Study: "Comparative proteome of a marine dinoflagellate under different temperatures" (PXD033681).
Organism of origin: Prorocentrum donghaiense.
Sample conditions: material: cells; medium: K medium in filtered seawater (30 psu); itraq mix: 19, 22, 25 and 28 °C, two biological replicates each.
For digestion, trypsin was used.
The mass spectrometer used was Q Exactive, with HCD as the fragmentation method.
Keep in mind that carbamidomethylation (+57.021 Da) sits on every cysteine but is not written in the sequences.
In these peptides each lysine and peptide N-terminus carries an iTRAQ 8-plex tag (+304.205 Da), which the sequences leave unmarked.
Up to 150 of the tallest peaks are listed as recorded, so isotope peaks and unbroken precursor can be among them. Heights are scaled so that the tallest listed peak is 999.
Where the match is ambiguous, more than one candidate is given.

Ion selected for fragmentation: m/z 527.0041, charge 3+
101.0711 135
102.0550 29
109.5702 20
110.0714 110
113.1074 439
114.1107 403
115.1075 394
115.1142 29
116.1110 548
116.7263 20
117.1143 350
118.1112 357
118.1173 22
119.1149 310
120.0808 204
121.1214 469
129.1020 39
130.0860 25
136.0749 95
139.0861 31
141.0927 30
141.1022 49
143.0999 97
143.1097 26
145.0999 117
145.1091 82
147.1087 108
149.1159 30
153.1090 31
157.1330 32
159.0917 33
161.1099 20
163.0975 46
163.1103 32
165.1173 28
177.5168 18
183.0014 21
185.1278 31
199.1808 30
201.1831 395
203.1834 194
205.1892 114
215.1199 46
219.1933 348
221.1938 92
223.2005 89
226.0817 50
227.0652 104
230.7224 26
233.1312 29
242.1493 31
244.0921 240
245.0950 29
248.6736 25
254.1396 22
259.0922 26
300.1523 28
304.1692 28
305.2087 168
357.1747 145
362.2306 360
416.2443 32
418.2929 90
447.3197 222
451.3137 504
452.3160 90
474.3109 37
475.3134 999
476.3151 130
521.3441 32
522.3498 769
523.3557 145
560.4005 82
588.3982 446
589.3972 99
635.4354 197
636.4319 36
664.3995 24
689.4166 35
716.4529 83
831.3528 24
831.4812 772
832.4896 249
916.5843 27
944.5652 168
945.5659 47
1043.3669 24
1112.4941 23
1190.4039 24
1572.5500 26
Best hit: GLIQDLIAK (very high, 99%)
Theoretical neutral mass: 1577.9966 Da | Share of listed intensity explained: 74% | Backbone bonds with an ion: 8 of 8 | Stretches of unproven order: none
Explained peaks:
101.0711,imm Q
113.1074,tag reporter
114.1107,tag reporter
115.1075,tag reporter
115.1142,tag reporter
116.1110,tag reporter
117.1143,tag reporter
118.1112,tag reporter
118.1173,tag reporter
119.1149,tag reporter
121.1214,tag reporter
157.1330,internal IA-CO
185.1278,internal IA
242.1493,internal IQ
244.0921,internal QD
245.0950,internal QD iso1
305.2087,intact tag
357.1747,internal IQD
362.2306,b1
447.3197,a2
451.3137,y1
452.3160,y1 iso1
475.3134,b2
476.3151,b2 iso1
522.3498,y2
523.3557,y2 iso1
560.4005,a3
588.3982,b3
589.3972,b3 iso1
635.4354,y3
716.4529,b4
831.4812,b5
832.4896,b5 iso1
944.5652,b6
945.5659,b6 iso1